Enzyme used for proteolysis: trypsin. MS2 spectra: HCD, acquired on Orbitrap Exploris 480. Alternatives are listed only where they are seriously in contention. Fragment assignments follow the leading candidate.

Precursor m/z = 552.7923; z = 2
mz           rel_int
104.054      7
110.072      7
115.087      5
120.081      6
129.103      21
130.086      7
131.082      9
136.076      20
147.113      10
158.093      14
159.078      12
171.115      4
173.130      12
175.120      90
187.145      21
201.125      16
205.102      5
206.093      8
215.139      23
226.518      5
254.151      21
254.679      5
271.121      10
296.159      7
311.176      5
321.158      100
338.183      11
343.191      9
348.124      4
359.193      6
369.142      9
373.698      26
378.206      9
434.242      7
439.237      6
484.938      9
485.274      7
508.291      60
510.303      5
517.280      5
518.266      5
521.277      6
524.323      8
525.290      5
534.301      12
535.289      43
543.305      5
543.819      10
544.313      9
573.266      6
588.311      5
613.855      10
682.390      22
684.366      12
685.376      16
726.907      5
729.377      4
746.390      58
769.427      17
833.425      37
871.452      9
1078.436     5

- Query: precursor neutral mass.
  It is 1103.570 Da, since (m/z − 1.00728) × 2 gives that value.

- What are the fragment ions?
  {"Imm-M": 104.05, "y1-18": 129.10, "y1-17": 130.09, "a2": 131.08, "y1": 147.11, "b2": 159.08, "b3-18": 254.15, "b4": 359.19, "y6(2+)": 373.70, "y9-64(2+)": 485.27, "y9(2+)": 517.28, "y4": 521.28, "y6-64": 682.39, "y6": 746.39, "y7-64": 769.43, "y7": 833.43}

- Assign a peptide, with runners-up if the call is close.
  ASISPQM[+15.9949]LNK - 99%

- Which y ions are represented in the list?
  y1, y4, y6, y7 and y9.

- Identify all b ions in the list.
  b2 and b4.

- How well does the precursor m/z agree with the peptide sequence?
  We calculate m/z 552.7895, so the error is +5.0 ppm.

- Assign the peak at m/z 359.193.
  m/z 359.193 is due to b4, that is, the first 4 residues (ASIS), charge 1+.